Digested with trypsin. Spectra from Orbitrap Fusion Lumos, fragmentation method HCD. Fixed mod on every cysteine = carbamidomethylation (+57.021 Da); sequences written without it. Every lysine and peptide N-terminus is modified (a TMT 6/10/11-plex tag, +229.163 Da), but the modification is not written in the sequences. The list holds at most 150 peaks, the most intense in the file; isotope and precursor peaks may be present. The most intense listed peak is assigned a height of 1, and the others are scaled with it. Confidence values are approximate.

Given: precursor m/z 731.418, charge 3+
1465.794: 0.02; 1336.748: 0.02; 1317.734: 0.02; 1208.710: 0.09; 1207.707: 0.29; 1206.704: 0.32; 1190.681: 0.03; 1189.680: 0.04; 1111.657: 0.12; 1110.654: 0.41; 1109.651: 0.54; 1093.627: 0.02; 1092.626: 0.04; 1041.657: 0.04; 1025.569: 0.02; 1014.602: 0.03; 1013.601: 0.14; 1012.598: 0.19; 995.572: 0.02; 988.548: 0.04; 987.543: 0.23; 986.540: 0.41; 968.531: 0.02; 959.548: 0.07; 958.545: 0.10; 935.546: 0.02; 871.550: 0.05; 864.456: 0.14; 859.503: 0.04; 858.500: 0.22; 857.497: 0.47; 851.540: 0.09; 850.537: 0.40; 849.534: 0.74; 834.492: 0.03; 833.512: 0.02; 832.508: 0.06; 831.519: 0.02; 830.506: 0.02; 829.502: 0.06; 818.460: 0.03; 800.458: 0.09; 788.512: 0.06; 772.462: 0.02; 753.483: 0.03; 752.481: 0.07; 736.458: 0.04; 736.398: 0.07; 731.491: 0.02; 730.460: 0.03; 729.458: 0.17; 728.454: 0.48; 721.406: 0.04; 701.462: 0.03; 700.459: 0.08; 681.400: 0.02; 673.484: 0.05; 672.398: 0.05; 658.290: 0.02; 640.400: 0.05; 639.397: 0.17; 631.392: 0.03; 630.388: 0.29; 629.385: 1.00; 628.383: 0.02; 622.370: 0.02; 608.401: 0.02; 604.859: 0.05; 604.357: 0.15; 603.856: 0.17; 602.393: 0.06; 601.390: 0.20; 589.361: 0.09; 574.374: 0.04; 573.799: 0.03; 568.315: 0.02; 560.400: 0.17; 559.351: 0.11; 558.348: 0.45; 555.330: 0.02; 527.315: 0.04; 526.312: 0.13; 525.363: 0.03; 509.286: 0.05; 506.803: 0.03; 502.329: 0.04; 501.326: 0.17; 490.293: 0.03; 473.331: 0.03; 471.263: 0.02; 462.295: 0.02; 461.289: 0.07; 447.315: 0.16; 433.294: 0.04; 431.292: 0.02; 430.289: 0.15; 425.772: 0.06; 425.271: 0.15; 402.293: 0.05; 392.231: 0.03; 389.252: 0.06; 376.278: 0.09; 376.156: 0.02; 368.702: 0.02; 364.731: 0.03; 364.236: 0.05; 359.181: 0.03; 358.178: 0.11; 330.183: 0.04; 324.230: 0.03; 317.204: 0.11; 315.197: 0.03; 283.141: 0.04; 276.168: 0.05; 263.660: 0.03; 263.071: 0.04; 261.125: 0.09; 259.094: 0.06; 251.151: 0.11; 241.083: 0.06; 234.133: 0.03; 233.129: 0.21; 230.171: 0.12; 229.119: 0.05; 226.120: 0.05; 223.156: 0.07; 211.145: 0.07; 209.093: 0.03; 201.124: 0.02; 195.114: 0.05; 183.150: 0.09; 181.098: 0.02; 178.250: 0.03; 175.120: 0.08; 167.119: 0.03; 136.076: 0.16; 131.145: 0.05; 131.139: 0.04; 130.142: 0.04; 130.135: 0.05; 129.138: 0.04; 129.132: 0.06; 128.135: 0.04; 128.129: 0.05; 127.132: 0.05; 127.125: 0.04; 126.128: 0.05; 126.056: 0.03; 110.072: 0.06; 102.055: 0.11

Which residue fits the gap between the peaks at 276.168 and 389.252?
The peaks are 113.084 apart, matching leucine or isoleucine (L/I) with residue mass 113.084.

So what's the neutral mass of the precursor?
With 1.00728 as the proton mass, (m/z − 1.00728) × 3 = 2191.232 Da.

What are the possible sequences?
- SLAGAVEEPPYPILHITR, 0.99

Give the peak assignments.
175.120 → y1
276.168 → y2
389.252 → y3
526.312 → y4
263.660 → y4^2+
639.397 → y5
752.481 → y6
849.534 → y7
425.271 → y7^2+
1012.598 → y8
506.803 → y8^2+
1109.651 → y9
555.330 → y9^2+
1206.704 → y10
603.856 → y10^2+
317.204 → b1
430.289 → b2
501.326 → b3
558.348 → b4
629.385 → b5
728.454 → b6
857.497 → b7
986.540 → b8
509.286 → y4-NH3
622.370 → y5-NH3
832.508 → y7-NH3
995.572 → y8-NH3
1092.626 → y9-NH3
1189.680 → y10-NH3
1317.734 → y11-H2O
968.531 → b8-H2O
402.293 → a2
473.331 → a3
601.390 → a5
700.459 → a6
829.502 → a7
958.545 → a8
167.119 → int PP-CO
183.150 → int PI-CO
195.114 → int PP
201.124 → int VE-CO
211.145 → int PI
223.156 → int LH-CO
229.119 → int VE
233.129 → int PY-CO
241.083 → int EE-H2O
251.151 → int LH
259.094 → int EE
261.125 → int PY
324.230 → int PIL
358.178 → int PPY
364.236 → int ILH
461.289 → int PILH
471.263 → int PYPI
568.315 → int PPYPI
574.374 → int PILHI
681.400 → int PPYPIL
721.406 → int PYPILH
102.055 → imm E
110.072 → imm H
136.076 → imm Y
230.171 → whole tag
126.128 → tag reporter
127.125 → tag reporter
127.132 → tag reporter
128.129 → tag reporter
128.135 → tag reporter
129.132 → tag reporter
129.138 → tag reporter
130.135 → tag reporter
130.142 → tag reporter
131.139 → tag reporter
131.145 → tag reporter
234.133 → int PY-CO isotope
359.181 → int PPY isotope
425.772 → y7^2+ isotope
431.292 → b2 isotope
462.295 → int PILH isotope
502.329 → b3 isotope
527.315 → y4 isotope
559.351 → b4 isotope
602.393 → a5 isotope
604.357 → y10^2+ isotope
604.859 → y10^2+ 2nd isotope
630.388 → b5 isotope
631.392 → b5 2nd isotope
640.400 → y5 isotope
701.462 → a6 isotope
729.458 → b6 isotope
730.460 → b6 2nd isotope
753.483 → y6 isotope
830.506 → a7 isotope
833.512 → y7-NH3 isotope
850.537 → y7 isotope
851.540 → y7 2nd isotope
858.500 → b7 isotope
859.503 → b7 2nd isotope
959.548 → a8 isotope
987.543 → b8 isotope
988.548 → b8 2nd isotope
1013.601 → y8 isotope
1014.602 → y8 2nd isotope
1093.627 → y9-NH3 isotope
1110.654 → y9 isotope
1111.657 → y9 2nd isotope
1190.681 → y10-NH3 isotope
1207.707 → y10 isotope
1208.710 → y10 2nd isotope

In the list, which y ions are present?
y1, y2, y3, y4, y5, y6, y7, y8, y9 and y10.